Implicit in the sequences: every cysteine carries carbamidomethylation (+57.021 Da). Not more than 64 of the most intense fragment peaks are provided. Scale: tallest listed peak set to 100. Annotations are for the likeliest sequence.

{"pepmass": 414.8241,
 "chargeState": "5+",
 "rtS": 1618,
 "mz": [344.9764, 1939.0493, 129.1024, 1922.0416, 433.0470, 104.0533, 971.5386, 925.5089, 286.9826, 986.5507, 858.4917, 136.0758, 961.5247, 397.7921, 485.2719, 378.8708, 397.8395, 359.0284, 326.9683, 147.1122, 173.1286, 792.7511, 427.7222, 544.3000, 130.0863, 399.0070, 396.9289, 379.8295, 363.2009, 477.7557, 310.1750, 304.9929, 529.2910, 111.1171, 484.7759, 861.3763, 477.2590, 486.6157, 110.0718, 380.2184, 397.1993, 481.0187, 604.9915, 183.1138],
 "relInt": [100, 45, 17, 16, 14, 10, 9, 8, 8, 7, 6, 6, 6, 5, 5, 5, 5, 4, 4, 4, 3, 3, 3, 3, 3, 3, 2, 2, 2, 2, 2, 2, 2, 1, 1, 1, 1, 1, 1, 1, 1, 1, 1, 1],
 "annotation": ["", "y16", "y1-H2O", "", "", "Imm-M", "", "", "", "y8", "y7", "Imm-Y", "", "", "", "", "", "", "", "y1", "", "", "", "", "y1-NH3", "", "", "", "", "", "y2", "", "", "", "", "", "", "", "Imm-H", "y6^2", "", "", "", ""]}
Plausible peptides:
1) MPIRKDDEVQVVRGHYK (90%)
Bond coverage: 6 of 16; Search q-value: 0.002; Order not fixed by the main ion series: P2-V9, V12-H15

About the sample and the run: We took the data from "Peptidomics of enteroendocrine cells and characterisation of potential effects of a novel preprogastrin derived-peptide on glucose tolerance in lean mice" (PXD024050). The sample originates from Mus musculus. The workflow contained no protease digestion step. Instrument used: Q Exactive.